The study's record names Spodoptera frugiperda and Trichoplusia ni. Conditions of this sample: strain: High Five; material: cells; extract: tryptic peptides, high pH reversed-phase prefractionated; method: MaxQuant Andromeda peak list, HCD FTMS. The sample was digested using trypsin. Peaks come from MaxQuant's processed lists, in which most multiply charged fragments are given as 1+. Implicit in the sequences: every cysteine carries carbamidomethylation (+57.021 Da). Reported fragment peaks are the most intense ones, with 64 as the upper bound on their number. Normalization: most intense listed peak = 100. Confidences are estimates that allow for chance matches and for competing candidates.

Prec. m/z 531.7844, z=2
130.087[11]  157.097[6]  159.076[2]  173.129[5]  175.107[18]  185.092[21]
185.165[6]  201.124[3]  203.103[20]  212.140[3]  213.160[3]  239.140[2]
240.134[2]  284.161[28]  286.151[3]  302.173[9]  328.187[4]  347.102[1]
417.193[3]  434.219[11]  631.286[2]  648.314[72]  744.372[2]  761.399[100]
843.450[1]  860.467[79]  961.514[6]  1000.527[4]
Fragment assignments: 434.22 -> y3; 648.31 -> y5; 761.40 -> y6; 860.47 -> y7; 961.51 -> y8; 203.10 -> b2; 302.17 -> b3; 286.15 -> y2-NH3; 417.19 -> y3-NH3; 631.29 -> y5-NH3; 744.37 -> y6-NH3; 185.09 -> b2-H2O; 284.16 -> b3-H2O; 175.11 -> a2; 173.13 -> internal TV-CO; 185.17 -> internal VL-CO; 201.12 -> internal TV; 213.16 -> internal VL; 328.19 -> internal VLD
Call: TTVLDVMQR (99%)
Mods: none | Chemical formula: C44H79N13O15S | Share of listed intensity explained: 93% | Backbone bonds with an ion: 5 of 8 | Observed mass: 1061.554 Da